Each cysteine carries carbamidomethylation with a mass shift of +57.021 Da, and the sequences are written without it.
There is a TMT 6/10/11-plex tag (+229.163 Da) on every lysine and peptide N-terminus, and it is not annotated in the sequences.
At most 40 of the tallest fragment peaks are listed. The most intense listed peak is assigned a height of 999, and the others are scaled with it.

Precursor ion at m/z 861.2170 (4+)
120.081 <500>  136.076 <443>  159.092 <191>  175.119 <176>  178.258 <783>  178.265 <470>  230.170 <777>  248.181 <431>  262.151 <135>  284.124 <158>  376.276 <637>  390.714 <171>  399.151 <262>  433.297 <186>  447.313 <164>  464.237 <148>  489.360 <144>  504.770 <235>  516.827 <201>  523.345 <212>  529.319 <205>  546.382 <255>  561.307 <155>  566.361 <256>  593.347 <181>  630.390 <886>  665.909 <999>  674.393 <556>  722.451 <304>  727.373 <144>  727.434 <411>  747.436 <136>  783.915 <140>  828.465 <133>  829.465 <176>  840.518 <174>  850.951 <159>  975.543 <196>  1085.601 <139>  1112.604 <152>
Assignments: y1 +K = 376.28 | y2 +F = 523.35 | y4 +GF = 727.43 | y5 +I = 840.52 | b7 = 829.47 | immonium F = 120.08 | tag ion = 230.17
Top hit: TGPAATTLSDTAAAETLIDSSEVAVIGFFK (weak, 60%)

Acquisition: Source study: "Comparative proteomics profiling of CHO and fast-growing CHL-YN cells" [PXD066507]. The material is from Cricetulus griseus. Sample details: tmt channels: CHO-K1-IgG cells, CHL-YN-IgG cells, lung tissue (triplicates); fraction: 12. The digest was prepared with trypsin. Peptides were fragmented with HCD and the spectra were recorded on Orbitrap Fusion Lumos.